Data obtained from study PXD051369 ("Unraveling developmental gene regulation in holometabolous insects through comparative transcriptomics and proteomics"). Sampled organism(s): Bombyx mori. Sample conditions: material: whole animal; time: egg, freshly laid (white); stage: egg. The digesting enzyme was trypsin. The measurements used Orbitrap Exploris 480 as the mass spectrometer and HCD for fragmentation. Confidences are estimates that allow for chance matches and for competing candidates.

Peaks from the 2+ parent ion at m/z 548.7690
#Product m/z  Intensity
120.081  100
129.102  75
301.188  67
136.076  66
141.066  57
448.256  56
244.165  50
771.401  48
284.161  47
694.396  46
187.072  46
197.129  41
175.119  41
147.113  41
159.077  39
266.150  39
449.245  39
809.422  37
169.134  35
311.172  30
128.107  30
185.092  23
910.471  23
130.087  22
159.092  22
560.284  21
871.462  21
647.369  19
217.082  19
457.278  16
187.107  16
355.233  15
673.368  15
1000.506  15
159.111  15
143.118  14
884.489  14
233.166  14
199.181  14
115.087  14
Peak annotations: 147.113 y1 | 244.165 y2 | 301.188 y3 | 448.256 y4 | 694.396 y6 | 809.422 y7 | 910.471 y8 | 187.072 b2 | 129.102 y1-H2O | 130.087 y1-NH3 | 284.161 y3-NH3 | 159.077 a2 | 217.082 internal-DT | 120.081 Imm-F
Rank 1: ADTDFVFGPK (prob. 99%)
Modified residues: none; Formula: C51H73N11O16; Calculated monoisotopic mass: 1095.5237 Da; Explained intensity: 49%; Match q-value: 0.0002; From protein: Vitellogenin domain-containing protein (101743290, A0A8R2M810); Organism: Bombyx mori; Order not shown by the fragments: A1-D2, F5-V6